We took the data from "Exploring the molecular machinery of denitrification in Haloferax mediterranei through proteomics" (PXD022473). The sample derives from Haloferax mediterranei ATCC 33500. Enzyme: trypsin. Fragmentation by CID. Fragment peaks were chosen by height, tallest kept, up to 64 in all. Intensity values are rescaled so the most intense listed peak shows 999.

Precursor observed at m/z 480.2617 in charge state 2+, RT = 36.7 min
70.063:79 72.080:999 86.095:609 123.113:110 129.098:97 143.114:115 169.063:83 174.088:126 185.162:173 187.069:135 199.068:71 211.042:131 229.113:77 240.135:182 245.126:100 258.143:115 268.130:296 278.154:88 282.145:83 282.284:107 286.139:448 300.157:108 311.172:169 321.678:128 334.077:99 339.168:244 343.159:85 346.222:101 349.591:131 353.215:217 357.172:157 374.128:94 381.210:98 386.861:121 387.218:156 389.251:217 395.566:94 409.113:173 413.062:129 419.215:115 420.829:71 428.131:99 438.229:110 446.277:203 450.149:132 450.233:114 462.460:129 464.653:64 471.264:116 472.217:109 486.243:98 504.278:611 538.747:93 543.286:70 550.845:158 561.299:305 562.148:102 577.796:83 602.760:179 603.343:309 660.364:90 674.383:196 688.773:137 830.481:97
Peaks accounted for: 389.25 (y_3) | 504.28 (y_4) | 603.34 (y_5) | 674.38 (y_6) | 830.48 (y_8) | 187.07 (b_2) | 286.14 (b_3) | 357.17 (b_4) | 169.06 (b_2-H2O) | 268.13 (b_3-H2O) | 339.17 (b_4-H2O) | 438.23 (b_5-H2O) | 258.14 (a_3) | 471.26 (precursor-H2O^2+) | 72.08 (imm V) | 86.10 (imm L/I)
Ranked matches:
#1 EGVAVDTLR	almost certain
Calculated monoisotopic mass: 958.5084 Da | Intensity explained: 45% | Organism: Haloferax mediterranei | Observed mass: 958.509 Da | Order not fixed by the main ion series: T7-R9